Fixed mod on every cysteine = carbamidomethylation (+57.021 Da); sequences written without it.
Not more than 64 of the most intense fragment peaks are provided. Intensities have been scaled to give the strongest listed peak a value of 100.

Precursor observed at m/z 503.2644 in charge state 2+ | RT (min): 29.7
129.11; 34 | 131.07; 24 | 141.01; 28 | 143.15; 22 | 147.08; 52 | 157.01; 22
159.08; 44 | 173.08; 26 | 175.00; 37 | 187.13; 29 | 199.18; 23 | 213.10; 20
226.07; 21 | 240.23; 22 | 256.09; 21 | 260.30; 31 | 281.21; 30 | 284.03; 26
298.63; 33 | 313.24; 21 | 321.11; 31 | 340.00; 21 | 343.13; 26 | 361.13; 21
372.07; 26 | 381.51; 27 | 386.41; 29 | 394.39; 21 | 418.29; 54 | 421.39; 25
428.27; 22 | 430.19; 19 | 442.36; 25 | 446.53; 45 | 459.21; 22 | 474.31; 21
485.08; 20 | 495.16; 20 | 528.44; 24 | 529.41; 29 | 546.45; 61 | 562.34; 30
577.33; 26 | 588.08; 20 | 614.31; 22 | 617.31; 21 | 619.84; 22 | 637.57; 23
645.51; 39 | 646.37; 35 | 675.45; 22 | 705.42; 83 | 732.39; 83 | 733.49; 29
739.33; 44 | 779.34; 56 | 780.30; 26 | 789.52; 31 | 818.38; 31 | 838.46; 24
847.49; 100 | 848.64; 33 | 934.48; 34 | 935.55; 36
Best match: ASDSVQSALK - 99%
Modified residues: none | Molecular formula: C41H72N12O17 | Precursor mass error: +0.4 ppm | Bonds covered: 9 of 9 | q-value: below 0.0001 | Measured neutral mass: 1004.514 Da | Residues whose order the peaks leave open: none
Interpreted peaks:
129.11,y(1)-H2O
131.07,a(2)
141.01,b(2)-H2O
147.08,y(1)
159.08,b(2)
256.09,b(3)-H2O
260.30,y(2)
313.24,y(3)-H2O
343.13,b(4)-H2O
361.13,b(4)
418.29,y(4)
442.36,b(5)-H2O
546.45,y(5)
645.51,y(6)
675.45,b(7)
732.39,y(7)
733.49,y(7) M+1
847.49,y(8)
848.64,y(8) M+1
934.48,y(9)

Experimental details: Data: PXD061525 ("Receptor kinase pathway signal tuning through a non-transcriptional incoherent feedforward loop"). Origin (species): Arabidopsis thaliana. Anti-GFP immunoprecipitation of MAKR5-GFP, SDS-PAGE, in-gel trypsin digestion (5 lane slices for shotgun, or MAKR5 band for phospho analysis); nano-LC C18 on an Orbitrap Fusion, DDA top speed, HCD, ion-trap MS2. Proteins were digested with trypsin. The peptides were measured on Orbitrap Fusion. Low-resolution MS/MS; allow 0.5 m/z on fragment masses.